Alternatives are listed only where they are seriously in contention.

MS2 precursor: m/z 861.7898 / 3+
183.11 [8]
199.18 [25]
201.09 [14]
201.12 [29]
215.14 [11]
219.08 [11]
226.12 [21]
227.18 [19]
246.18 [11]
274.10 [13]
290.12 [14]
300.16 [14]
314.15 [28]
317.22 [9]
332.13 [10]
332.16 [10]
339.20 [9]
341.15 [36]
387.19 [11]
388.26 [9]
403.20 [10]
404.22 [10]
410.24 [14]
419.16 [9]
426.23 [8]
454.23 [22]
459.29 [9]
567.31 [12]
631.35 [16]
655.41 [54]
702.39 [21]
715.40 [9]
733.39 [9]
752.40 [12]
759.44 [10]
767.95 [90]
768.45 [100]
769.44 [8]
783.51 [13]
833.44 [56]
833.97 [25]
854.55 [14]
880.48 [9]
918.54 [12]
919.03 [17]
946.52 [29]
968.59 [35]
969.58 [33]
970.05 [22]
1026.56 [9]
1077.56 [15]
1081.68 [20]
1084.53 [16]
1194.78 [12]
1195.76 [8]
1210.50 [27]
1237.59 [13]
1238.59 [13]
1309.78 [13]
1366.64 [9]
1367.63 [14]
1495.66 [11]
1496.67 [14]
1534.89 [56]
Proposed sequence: LSMAESEGLMPQDLINAKPVAAAVK
Assignment confidence: 0.99
Modifications: none; Calculated monoisotopic mass: 2582.3448 Da; Explained intensity: 56%; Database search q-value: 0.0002; Observed mass: 2582.348 Da; Order taken from the database: L1-S2, S6-M10, P11-Q12, D13-L14, P19-V20, V24-K25
Ions assigned: 183.11 [b2-H2O], 201.12 [b2], 246.18 [y2], 274.10 [int SEG], 290.12 [int SMA], 300.16 [int EGL], 314.15 [b3-H2O], 317.22 [y3], 332.13 [int MAE], 332.16 [b3], 339.20 [int PVAA], 341.15 [int PQD], 387.19 [int SEGL], 388.26 [y4], 403.20 [b4], 410.24 [int PVAAA], 419.16 [int SMAE], 454.23 [int PQDL], 459.29 [y5], 567.31 [int PQDLI], 655.41 [y7], 759.44 [y15-NH3^2], 767.95 [y15^2], 768.45 [y15^2 iso1], 783.51 [y8], 854.55 [y9], 968.59 [y10], 1026.56 [y20^2], 1081.68 [y11], 1309.78 [y13], 1534.89 [y15]

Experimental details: Cleavage enzyme: trypsin. The data come from Q Exactive.